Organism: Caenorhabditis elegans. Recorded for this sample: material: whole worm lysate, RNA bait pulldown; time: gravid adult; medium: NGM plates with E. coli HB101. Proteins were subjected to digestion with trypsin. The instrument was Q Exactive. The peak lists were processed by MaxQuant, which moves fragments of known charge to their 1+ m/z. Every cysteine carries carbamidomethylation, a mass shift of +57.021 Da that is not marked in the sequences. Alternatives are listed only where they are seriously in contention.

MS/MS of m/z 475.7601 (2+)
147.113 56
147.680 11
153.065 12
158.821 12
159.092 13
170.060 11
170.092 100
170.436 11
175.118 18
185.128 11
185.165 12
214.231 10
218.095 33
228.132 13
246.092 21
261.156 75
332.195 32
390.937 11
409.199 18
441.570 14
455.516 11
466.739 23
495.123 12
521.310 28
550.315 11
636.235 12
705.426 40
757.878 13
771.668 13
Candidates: {"NMAIFINK": 0.90}
Modified residues: none | Monoisotopic mass: 949.5055 Da | Mass error: +0.1 ppm | Backbone bonds with an ion: 4 of 7 | Taxon: Caenorhabditis elegans | Neutral mass: 949.506 Da | Order not fixed by the main ion series: N1-M2, A3-I4, F5-I6
Labelled peaks:
147.113 56 y1
147.680 11 none
153.065 12 none
158.821 12 none
159.092 13 none
170.060 11 none
170.092 100 none
170.436 11 none
175.118 18 none
185.128 11 none
185.165 12 none
214.231 10 none
218.095 33 a2
228.132 13 none
246.092 21 b2
261.156 75 y2
332.195 32 internal AIF
390.937 11 none
409.199 18 none
441.570 14 none
455.516 11 none
466.739 23 none
495.123 12 none
521.310 28 y4
550.315 11 none
636.235 12 none
705.426 40 y6
757.878 13 none
771.668 13 none